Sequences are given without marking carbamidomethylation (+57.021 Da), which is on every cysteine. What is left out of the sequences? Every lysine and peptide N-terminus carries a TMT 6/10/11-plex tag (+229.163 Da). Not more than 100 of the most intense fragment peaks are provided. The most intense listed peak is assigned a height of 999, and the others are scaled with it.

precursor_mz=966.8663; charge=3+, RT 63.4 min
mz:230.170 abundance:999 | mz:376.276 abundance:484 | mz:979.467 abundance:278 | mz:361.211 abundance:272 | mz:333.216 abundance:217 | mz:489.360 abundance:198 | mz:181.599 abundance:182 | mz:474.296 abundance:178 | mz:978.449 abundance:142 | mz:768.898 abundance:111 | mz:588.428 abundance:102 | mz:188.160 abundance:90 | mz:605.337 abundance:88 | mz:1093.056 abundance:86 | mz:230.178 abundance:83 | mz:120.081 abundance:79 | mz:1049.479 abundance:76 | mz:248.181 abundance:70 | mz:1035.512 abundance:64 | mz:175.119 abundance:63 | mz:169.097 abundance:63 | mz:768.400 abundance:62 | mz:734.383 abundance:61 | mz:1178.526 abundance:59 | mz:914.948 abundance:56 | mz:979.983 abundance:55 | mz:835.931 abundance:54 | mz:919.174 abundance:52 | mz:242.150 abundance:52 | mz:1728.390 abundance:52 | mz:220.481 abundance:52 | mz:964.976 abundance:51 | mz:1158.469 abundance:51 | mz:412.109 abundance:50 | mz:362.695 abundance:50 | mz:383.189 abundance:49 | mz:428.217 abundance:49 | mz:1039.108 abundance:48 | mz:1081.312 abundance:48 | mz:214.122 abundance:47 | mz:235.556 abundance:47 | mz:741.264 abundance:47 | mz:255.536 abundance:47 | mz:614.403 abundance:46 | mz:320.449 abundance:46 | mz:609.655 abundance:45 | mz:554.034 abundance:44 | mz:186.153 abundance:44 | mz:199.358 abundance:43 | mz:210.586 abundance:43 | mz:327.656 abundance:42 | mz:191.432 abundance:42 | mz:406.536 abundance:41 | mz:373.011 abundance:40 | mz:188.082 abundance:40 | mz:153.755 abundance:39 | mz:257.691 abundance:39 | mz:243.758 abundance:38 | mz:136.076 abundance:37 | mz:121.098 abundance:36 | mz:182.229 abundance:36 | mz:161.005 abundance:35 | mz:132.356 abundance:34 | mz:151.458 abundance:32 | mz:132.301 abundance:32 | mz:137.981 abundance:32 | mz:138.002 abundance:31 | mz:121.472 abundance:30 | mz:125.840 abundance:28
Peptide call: MLMEEDAEKYEELLQVIK - 0.99
Mods: only the fixed ones; Calculated mass: 2897.5739 Da; Precursor error: +1.1 ppm; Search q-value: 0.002; Protein match: NADPH-dependent 3-demethoxyubiquinone 3-hydroxylase, mitochondrial (Coq7, Q63619); Protein's organism: Rattus norvegicus; Stretches of unproven order: E5-D6, Y10-L13, L14-Q15
Labelled peaks: cleaved tag = 230.170 | y1 = 376.276 | b1 = 361.211 | a1 = 333.216 | y2 = 489.360 | b2 = 474.296 | b6 = 978.449 | b9(2+) iso1 = 768.898 | y3 = 588.428 | b3 = 605.337 | b7 = 1049.479 | b13(2+) = 1035.512 | b9(2+) = 768.400 | b4 = 734.383 | b8 = 1178.526 | immonium Y = 136.076

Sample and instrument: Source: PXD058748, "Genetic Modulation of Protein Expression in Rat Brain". The origin of the sample is Rattus norvegicus. Conditions of this sample: material: whole brain. Enzyme used for proteolysis: trypsin. Fragmentation: HCD; instrument: Orbitrap Fusion.